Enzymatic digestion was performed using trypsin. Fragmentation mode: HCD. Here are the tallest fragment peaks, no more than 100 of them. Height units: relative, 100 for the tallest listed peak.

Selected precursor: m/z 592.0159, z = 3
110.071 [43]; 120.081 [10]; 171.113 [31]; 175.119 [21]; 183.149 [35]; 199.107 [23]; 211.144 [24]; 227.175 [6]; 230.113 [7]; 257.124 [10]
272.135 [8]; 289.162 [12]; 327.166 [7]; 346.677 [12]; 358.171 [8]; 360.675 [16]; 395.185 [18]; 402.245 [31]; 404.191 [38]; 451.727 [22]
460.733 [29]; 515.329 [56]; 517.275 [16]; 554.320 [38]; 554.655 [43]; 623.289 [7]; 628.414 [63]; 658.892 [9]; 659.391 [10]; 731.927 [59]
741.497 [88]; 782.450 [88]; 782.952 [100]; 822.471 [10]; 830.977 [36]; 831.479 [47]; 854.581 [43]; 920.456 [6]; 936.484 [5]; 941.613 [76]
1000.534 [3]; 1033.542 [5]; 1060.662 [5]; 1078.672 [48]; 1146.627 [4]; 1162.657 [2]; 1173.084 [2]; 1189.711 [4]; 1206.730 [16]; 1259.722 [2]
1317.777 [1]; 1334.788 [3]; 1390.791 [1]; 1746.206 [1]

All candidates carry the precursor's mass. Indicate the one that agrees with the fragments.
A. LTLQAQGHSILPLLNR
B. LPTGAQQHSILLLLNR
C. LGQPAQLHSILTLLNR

LPTGAQQHSILLLLNR, listed as B. For the b and y ions, the match counts are 8 for A, 20 for B and 7 for C.

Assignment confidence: very strong
Labelled peaks: y14^2+ isotope (782.952), y14^2+ (782.450), y6 (741.497), y8 (941.613), y5 (628.414), y13^2+ (731.927), y4 (515.329), y9 (1078.672), y15^2+ isotope (831.479), y15^3+ isotope (554.655), y7 (854.581), immonium H (110.071), y15^3+ (554.320), y15^2+ (830.977), a2 (183.149), y3 (402.245), int. PT-CO (171.113), b9^2+ (460.733), b2 (211.144), int. PT (199.107), b9-H2O^2+ (451.727), y1 (175.119), b10^2+ (517.275), y10 (1206.730), y2 (289.162), y11-NH3^2+ (659.391), int. QQ (257.124), y15-NH3^2+ (822.471), y11-H2O^2+ (658.892), y2-NH3 (272.135), int. TGAQ (358.171), int. TGA (230.113), int. PTGA (327.166), b9 (920.456), int. IL (227.175), b10 (1033.542), y9-H2O (1060.662), b11 (1146.627), y10-NH3 (1189.711), y11 (1334.788)